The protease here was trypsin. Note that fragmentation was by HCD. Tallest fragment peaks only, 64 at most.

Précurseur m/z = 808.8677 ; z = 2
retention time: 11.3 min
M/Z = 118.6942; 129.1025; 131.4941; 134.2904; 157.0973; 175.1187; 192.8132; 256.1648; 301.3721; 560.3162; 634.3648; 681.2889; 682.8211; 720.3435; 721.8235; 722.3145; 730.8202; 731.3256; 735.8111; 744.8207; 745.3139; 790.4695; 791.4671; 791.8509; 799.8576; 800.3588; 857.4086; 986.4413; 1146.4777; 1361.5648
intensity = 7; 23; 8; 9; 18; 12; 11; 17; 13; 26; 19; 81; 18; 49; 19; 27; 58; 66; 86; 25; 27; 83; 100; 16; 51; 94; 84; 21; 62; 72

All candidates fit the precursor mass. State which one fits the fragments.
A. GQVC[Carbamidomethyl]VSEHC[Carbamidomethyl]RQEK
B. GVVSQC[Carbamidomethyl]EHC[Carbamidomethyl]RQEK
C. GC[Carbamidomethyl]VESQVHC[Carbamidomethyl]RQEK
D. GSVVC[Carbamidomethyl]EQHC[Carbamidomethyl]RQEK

Result: B, GVVSQC[Carbamidomethyl]EHC[Carbamidomethyl]RQEK. Match counts for b and y ions: 5 for A, 11 for B, 4 for C and 4 for D.

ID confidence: 99%
Assignments: 560.3162 -> y4 | 720.3435 -> y5 | 857.4086 -> y6 | 986.4413 -> y7 | 1146.4777 -> y8 | 1361.5648 -> y10 | 681.2889 -> y10²⁺ | 730.8202 -> y11²⁺ | 157.0973 -> b2 | 256.1648 -> b3 | 735.8111 -> b12²⁺ | 721.8235 -> y11-H2O²⁺ | 722.3145 -> y11-NH3²⁺ | 129.1025 -> a2 | 799.8576 -> prec-H2O²⁺ | 800.3588 -> prec-NH3²⁺ | 731.3256 -> y11²⁺ 13C